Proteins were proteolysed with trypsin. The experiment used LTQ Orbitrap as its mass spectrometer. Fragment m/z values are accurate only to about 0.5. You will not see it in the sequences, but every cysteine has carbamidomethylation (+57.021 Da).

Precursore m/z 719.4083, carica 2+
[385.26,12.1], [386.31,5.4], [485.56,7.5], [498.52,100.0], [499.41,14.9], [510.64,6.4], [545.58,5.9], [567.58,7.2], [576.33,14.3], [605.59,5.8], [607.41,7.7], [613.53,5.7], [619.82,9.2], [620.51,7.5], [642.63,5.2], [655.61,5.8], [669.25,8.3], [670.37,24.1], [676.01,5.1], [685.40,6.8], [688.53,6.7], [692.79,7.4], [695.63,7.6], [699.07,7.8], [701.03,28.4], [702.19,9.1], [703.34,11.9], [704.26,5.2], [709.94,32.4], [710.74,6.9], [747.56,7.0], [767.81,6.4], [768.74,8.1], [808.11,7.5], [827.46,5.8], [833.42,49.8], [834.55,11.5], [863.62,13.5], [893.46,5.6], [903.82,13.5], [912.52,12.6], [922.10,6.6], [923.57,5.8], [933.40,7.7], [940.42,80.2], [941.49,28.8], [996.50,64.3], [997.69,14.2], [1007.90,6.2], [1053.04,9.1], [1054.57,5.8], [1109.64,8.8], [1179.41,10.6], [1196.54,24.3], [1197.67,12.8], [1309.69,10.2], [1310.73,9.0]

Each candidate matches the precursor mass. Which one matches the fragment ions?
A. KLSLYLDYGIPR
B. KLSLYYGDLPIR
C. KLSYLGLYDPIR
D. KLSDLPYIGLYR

Final answer: B, KLSLYYGDLPIR. Matching b and y ions: 9 for A, 13 for B, 7 for C and 4 for D.

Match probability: 0.99
Labelled peaks:
m/z 385.26: y3 +PIR
m/z 670.37: y6 +GDL
m/z 833.42: y7 +Y
m/z 996.50: y8 +Y
m/z 1109.64: y9 +L
m/z 1196.54: y10 +S
m/z 1309.69: y11 +L
m/z 940.42: b8
m/z 923.57: b8-NH3
m/z 498.52: y8²⁺ or y4
m/z 709.94: prec-H2O²⁺
m/z 834.55: y7 iso1
m/z 941.49: b8 iso1
m/z 997.69: y8 iso1
m/z 1197.67: y10 iso1
m/z 1310.73: y11 iso1